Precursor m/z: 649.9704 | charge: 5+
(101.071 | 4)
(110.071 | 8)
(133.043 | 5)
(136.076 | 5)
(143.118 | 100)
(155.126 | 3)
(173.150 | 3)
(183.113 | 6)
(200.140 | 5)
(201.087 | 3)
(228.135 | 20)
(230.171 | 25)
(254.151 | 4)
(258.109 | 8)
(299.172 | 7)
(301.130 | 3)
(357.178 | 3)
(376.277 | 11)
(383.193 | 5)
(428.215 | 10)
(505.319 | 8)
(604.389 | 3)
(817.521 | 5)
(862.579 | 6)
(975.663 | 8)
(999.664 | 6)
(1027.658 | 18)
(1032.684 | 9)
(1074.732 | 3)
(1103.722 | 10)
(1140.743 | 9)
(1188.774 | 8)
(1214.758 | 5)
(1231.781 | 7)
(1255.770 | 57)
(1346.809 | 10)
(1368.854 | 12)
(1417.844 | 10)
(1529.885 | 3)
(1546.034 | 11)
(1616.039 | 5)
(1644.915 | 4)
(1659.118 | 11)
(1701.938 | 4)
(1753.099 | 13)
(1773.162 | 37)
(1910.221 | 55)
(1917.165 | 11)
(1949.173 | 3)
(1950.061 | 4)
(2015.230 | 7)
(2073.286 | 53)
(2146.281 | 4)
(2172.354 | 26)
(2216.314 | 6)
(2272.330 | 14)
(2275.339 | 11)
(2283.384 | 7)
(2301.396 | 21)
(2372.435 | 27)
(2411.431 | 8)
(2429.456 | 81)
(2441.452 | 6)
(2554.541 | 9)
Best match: [+229.1629]-EK[+229.1629]TPLIDLC[+57.0215]DGQADQAAK[+229.1629]VEK[+229.1629]
Certainty: 0.99
Mods: a TMT 6/10/11-plex tag on the N-terminus, a TMT 6/10/11-plex tag on K2, carbamidomethylation on C9, a TMT 6/10/11-plex tag on K18 and a TMT 6/10/11-plex tag on K21; Precursor error: +0.2 ppm; Intensity explained: 25%; Protein: Constitutive coactivator of PPAR-gamma-like protein 1 (FAM120A, Q9NZB2); Precursor neutral mass: 3244.816 Da
Peaks accounted for: 376.277 y1; 505.319 y2; 604.389 y3; 1032.684 y5; 1103.722 y6; 1231.781 y7; 1346.809 y8; 1417.844 y9; 817.521 b3; 1027.658 b5; 1140.743 b6; 1255.770 b7; 1368.854 b8; 1214.758 y7-NH3; 999.664 a5; 101.071 immonium Q; 133.043 immonium C(cam); 230.171 intact tag

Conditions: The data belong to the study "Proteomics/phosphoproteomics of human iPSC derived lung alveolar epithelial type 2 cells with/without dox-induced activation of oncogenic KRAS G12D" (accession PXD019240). The sample analysed here came from Homo sapiens. Conditions of this sample: strain: iPSC line with NKX2-1 GFP and SFTPC tdTomato reporters; material: iPSC-derived alveolar epithelial type 2 cells; genotype: doxycycline-inducible KRAS G12D in AAVS1; extract: whole proteome; tmt mix: doxycycline vs vehicle. The proteins underwent trypsin digestion. Data were collected on Q Exactive HF-X. The peak lists were processed by MaxQuant, which moves fragments of known charge to their 1+ m/z.